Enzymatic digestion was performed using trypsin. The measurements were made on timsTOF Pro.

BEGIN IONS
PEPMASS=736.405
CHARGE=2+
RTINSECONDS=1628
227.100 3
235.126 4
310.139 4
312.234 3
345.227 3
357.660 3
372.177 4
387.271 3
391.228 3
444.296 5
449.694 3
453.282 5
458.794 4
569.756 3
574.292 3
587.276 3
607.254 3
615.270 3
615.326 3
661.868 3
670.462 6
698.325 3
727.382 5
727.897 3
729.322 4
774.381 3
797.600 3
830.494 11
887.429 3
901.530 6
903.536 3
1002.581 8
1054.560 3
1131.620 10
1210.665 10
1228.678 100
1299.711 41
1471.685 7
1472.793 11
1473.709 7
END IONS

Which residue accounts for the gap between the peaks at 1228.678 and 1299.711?
The gap is 71.033, which matches alanine (A), residue mass 71.037.

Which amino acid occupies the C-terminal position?
Arginine (R)

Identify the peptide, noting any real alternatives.
  ATAPETAC[Carbamidomethyl]LLGLVR 99%

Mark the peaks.
387.27 y3; 444.30 y4; 670.46 y6; 830.49 y7; 901.53 y8; 1002.58 y9; 1131.62 y10; 1210.67 y11-H2O; 1228.68 y11; 1299.71 y12

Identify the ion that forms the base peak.
The peak at m/z 1228.678 is assigned to y11, which represents the last 11 residues (PETACLLGLVR), charge 1+.

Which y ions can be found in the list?
y3, y4, y6, y7, y8, y9, y10, y11 and y12.

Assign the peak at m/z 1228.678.
The peak at m/z 1228.678 is the ion y11, which here means the last 11 residues (PETACLLGLVR), charge 1+.